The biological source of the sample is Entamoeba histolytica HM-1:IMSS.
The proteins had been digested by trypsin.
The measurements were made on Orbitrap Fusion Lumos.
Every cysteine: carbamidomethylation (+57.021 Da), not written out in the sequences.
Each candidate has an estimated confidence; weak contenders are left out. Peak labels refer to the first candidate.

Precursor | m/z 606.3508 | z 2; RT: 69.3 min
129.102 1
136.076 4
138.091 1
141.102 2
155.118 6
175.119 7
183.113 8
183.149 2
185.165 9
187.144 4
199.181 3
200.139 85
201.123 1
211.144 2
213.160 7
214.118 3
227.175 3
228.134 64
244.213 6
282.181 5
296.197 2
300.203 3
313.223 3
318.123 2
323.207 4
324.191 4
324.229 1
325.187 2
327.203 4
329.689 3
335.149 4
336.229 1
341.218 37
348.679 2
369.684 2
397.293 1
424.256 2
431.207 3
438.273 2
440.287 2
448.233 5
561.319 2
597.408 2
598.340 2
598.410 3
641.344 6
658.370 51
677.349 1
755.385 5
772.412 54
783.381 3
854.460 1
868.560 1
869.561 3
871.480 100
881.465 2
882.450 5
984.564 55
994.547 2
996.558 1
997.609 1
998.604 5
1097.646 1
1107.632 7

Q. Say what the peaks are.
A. 175.12: y(1), 335.15: y(2), 448.23: y(3), 561.32: y(4), 658.37: y(5), 329.69: y(5)++, 772.41: y(6), 871.48: y(7), 984.56: y(8), 1097.65: y(9), 228.13: b(2), 341.22: b(3), 440.29: b(4), 318.12: y(2)-NH3, 431.21: y(3)-NH3, 641.34: y(5)-NH3, 755.39: y(6)-NH3, 854.46: y(7)-NH3, 323.21: b(3)-H2O, 324.19: b(3)-NH3, 200.14: a(2), 313.22: a(3), 183.15: internal-PL-CO, 185.17: internal-IV-CO, 199.18: internal-LI-CO, 211.14: internal-PL, 213.16: internal-IV, 214.12: internal-VN, 227.18: internal-LI, 324.23: internal-PLL, 325.19: internal-NPL, 327.20: internal-IVN, 424.26: internal-IVNP, 438.27: internal-NPLL

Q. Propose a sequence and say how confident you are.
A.
* NLIVNPLLCR (0.99)

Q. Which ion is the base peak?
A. What appears at m/z 871.480 is y(7), namely the last 7 residues (VNPLLCR), charge 1+.

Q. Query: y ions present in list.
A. y1, y2, y3, y4, y5, y6, y7, y8 and y9.

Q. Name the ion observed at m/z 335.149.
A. Ion y(2) is the peak at m/z 335.149: the last 2 residues (CR), charge 1+.

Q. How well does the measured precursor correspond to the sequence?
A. Compared with the calculated m/z (606.3501), the error amounts to +1.2 ppm.